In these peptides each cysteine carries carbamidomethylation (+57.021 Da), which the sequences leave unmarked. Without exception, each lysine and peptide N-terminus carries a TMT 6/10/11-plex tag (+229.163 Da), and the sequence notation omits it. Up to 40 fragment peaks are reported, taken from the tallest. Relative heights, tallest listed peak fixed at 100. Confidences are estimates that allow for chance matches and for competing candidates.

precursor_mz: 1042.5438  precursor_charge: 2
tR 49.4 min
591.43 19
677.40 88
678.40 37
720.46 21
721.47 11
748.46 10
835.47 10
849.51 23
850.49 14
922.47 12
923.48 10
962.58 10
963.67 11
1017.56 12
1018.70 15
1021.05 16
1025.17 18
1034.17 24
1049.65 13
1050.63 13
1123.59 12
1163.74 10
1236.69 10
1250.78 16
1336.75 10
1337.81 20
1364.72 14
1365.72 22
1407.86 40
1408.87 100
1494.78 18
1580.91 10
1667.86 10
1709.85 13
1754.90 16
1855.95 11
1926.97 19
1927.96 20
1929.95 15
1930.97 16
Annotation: 591.43 [y3 +TNK], 720.46 [y4 +E], 849.51 [y5 +E], 962.58 [y6 +I], 1049.65 [y7 +S], 1336.75 [y10 +SSL], 1407.86 [y11 +A], 677.40 [b5], 748.46 [b6 +A], 835.47 [b7 +S], 922.47 [b8 +S], 1364.72 [b12], 1017.56 [b9-H2O], 678.40 [b5+i], 721.47 [y4+i], 850.49 [y5+i]
Top candidate: TSSGDASSLSIEETNK (high, 99%)
Mods: only the fixed ones
Mass error: +2.1 ppm
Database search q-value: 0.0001
Taxon: Homo sapiens
Order taken from the database: T1-D5, T14-K16

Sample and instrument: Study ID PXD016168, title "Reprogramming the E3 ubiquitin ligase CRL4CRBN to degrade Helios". Sample from Homo sapiens. Recorded for this sample: run type: fraction series; strain: Jurkat; material: cells; health: T-cell acute lymphoblastic leukemia cell line; time: 4 hours; tmt channels: vehicle (DMSO) x3, ALV1 1 µM, ALV2 1 µM; fraction: 10. Proteolytic enzyme: trypsin. For these measurements the instrument was Orbitrap Fusion Lumos and fragmentation was done by CID. Fragment masses are of low resolution, good to about 0.5 m/z.